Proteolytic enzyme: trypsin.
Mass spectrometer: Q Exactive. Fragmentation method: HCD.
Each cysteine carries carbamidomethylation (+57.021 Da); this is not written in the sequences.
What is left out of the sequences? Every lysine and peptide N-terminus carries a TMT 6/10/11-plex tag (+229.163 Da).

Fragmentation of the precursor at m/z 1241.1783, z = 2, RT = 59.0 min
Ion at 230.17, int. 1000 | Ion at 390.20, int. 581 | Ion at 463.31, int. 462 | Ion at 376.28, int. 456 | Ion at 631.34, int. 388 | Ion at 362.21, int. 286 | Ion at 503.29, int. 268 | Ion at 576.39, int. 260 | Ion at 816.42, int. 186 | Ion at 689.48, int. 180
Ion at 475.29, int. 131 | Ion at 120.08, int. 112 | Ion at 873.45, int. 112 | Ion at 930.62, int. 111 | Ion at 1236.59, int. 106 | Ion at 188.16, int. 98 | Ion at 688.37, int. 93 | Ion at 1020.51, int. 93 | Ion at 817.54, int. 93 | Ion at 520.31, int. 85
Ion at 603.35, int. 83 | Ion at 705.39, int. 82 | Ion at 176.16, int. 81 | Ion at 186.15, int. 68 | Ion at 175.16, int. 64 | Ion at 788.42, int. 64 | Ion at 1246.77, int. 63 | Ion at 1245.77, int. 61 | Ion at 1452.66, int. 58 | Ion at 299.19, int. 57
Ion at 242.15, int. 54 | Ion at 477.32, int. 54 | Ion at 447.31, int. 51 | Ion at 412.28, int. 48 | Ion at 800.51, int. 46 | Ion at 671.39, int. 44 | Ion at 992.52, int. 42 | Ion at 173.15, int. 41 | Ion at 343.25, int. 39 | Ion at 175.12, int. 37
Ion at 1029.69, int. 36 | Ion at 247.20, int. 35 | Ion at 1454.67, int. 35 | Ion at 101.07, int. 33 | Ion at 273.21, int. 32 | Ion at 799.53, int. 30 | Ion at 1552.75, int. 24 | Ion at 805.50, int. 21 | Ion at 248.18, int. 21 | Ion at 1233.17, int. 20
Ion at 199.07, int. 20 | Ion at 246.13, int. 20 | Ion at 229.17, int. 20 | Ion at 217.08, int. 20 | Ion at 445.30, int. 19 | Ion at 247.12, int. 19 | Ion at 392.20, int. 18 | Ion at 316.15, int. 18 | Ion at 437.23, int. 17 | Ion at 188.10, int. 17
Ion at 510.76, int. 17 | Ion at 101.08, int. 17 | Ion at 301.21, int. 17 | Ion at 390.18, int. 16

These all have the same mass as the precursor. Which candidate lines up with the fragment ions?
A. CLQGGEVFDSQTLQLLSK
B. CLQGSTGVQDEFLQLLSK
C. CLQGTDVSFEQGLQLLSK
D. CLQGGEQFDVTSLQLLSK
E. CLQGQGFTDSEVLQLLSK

The peptide is CLQGQGFTDSEVLQLLSK (E). Ion types: b and y; matched: 11 for A, 10 for B, 10 for C, 10 for D and 17 for E.

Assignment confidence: very strong, 99%
Peak annotations: 376.28 -> y1 | 463.31 -> y2 | 576.39 -> y3 | 689.48 -> y4 | 817.54 -> y5 | 930.62 -> y6 | 1029.69 -> y7 | 1245.77 -> y9 | 390.20 -> b1 | 503.29 -> b2 | 631.34 -> b3 | 688.37 -> b4 | 816.42 -> b5 | 873.45 -> b6 | 1020.51 -> b7 | 1236.59 -> b9 | 1452.66 -> b11 | 445.30 -> y2-H2O | 799.53 -> y5-H2O | 800.51 -> y5-NH3 | 362.21 -> a1 | 475.29 -> a2 | 603.35 -> a3 | 788.42 -> a5 | 992.52 -> a7 | 199.07 -> int TD-H2O | 217.08 -> int TD | 242.15 -> int LQ | 316.15 -> int SEV | 390.18 -> int GQGF | 101.07 -> imm Q | 120.08 -> imm F | 230.17 -> whole tag | 1246.77 -> y9 M+1